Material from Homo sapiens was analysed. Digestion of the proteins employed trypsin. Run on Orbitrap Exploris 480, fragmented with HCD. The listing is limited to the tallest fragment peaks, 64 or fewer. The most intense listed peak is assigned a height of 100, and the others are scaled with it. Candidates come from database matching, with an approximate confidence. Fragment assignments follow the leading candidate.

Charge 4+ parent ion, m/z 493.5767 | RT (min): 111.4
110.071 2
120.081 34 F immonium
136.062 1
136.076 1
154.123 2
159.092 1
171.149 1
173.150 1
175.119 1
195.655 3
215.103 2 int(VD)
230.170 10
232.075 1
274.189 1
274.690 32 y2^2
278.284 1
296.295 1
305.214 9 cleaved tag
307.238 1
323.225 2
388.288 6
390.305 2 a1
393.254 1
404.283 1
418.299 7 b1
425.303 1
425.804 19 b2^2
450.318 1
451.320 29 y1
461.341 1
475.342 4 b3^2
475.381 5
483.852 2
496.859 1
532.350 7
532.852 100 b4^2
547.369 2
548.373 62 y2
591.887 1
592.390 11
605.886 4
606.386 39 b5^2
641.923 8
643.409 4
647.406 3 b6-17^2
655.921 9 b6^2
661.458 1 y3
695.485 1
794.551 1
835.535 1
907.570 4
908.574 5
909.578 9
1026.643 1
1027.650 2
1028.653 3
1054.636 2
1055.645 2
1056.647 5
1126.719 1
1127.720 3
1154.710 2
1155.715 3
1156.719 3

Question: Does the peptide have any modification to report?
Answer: Yep: a TMTpro tag on the N-terminus, a TMTpro tag on K2 and a TMTpro tag on K9.

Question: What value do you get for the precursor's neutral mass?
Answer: Take the m/z, subtract 1.00728, multiply what remains by 4, and you get 1970.278 Da.

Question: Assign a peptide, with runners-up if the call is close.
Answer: [+304.2071]-IK[+304.2071]VDFVIPK[+304.2071]
Estimated confidence: 99%
Could also be: none in contention

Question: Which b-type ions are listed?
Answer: b1, b2, b3, b4, b5 and b6.

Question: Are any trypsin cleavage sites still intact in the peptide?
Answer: Yes, 1: after K2.

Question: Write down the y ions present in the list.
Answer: y1, y2 and y3.

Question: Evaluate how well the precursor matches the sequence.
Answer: Error in ppm: +1.4 (calculated m/z 493.5760).